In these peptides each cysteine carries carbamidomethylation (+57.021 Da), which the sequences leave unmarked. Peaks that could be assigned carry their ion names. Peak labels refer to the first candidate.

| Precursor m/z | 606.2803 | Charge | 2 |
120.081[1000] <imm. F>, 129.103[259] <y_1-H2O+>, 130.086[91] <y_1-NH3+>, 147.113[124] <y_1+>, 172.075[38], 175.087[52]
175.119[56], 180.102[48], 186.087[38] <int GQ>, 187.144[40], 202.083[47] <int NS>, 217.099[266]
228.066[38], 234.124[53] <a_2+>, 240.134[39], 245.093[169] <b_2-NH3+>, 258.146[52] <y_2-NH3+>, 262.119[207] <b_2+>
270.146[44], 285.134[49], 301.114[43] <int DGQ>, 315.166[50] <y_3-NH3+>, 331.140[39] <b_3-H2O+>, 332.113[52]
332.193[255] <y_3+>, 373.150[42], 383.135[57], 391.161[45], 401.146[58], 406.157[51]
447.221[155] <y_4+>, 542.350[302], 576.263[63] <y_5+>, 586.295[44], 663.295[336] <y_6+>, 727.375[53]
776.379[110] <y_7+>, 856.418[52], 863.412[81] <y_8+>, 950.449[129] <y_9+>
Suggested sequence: FNSSISEDGQK
Confidence: 0.99
Formula: C50H78N14O21 | Precursor error: -0.5 ppm | Matched intensity: 70% | Backbone bonds with an ion: 8 of 10 | Protein: Acetyltransferase component of pyruvate dehydrogenase complex (aceF, B4F0Y7) | Location: 468-478 | Order not fixed by the main ion series: F1-N2, G9-Q10

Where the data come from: The study covers Candida albicans and Proteus mirabilis HI4320. Experimental condition: strain: HI4320; medium: KBM cell culture medium; treatment: none (unconditioned medium); time: 5 h. Proteolytic enzyme: trypsin. Spectra from Q Exactive HF.